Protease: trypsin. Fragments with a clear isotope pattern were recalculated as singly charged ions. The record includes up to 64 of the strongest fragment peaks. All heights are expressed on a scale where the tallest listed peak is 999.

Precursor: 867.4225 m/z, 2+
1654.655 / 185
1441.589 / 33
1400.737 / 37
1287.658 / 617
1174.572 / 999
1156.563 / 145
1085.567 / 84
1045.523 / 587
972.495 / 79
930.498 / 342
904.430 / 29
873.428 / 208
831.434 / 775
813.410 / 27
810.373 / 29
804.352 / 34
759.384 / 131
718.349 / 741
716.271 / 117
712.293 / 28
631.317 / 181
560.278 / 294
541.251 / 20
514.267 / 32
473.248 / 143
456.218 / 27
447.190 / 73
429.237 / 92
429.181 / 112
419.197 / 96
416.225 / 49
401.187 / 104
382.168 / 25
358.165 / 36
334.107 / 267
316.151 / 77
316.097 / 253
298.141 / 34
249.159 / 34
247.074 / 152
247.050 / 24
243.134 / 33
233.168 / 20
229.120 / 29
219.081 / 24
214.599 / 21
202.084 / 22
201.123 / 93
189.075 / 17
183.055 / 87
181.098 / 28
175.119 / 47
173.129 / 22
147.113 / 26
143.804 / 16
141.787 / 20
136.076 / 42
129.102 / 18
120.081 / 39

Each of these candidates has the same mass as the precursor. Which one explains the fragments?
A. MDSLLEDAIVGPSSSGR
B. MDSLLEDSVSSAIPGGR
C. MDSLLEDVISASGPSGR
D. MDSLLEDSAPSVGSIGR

Option C. b and y ions matched: 11 for A, 11 for B, 16 for C and 11 for D.

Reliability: 99%
Marked peaks:
| m/z | ion |
|---|---|
| 173.129 | internal-SL-CO |
| 175.119 | y1 |
| 201.123 | internal-SL |
| 219.081 | a2 |
| 243.134 | internal-LE |
| 247.074 | b2 |
| 298.141 | internal-DSL-H2O |
| 316.097 | b3-H2O |
| 316.151 | internal-DSL |
| 334.107 | b3 |
| 416.225 | y4 |
| 419.197 | a4 |
| 429.181 | b4-H2O |
| 429.237 | internal-DSLL |
| 447.190 | b4 |
| 456.218 | y5-NH3 |
| 473.248 | y5 |
| 514.267 | y11-H2O(2+) |
| 560.278 | b5 |
| 631.317 | y7 |
| 718.349 | y8 |
| 804.352 | b7 |
| 831.434 | y9 |
| 930.498 | y10 |
| 1045.523 | y11 |
| 1156.563 | b11-H2O |
| 1174.572 | b11 |
| 1287.658 | y13 |
| 1400.737 | y14 |